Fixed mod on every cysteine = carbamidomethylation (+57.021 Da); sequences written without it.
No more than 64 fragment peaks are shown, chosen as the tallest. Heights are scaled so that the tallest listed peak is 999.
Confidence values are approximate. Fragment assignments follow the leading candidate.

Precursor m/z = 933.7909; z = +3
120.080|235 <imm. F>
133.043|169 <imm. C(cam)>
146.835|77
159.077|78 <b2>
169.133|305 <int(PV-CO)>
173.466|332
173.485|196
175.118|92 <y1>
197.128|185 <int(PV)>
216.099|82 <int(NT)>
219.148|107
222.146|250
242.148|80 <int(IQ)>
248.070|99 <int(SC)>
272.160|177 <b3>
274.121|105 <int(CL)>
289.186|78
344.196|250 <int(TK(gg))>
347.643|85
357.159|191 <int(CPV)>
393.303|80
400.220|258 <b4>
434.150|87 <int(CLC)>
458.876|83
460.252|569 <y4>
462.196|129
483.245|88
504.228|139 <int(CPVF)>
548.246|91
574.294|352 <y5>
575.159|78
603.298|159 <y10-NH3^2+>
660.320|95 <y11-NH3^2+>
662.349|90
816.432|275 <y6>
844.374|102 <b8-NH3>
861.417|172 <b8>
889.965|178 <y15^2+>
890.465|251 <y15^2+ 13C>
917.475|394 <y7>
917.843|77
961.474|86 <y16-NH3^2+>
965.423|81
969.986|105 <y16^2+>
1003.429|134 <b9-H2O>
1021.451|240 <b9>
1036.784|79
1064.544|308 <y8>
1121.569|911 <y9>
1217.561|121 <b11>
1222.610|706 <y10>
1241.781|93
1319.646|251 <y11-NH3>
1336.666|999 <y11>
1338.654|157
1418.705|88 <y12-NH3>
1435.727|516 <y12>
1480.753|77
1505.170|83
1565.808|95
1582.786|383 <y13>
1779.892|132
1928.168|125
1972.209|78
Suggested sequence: TGIQTSCLCPVFVNTGFTK(gg)NPSTR
Probability correct: 99%
Modifications: a diglycine remnant of ubiquitin on K19
Molecular formula: C119H191N35O39S2
Calculated monoisotopic mass: 2798.3480 Da
Precursor error: +1.0 ppm
Intensity explained: 78%
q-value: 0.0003
From protein: 17-beta-hydroxysteroid dehydrogenase 13 (Hsd17b13, Q8VCR2)
Residues: 209-232
Organism: Mus musculus
Neutral mass: 2798.351 Da

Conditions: The sample under study is from Mus musculus. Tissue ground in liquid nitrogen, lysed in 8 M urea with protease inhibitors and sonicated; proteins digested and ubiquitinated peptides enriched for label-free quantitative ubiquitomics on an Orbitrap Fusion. Recorded for this sample: material: liver tissue; health: hepatocellular carcinoma. Peptides were produced with trypsin as the protease. The instrument in this experiment was Orbitrap Fusion; ions were fragmented by HCD.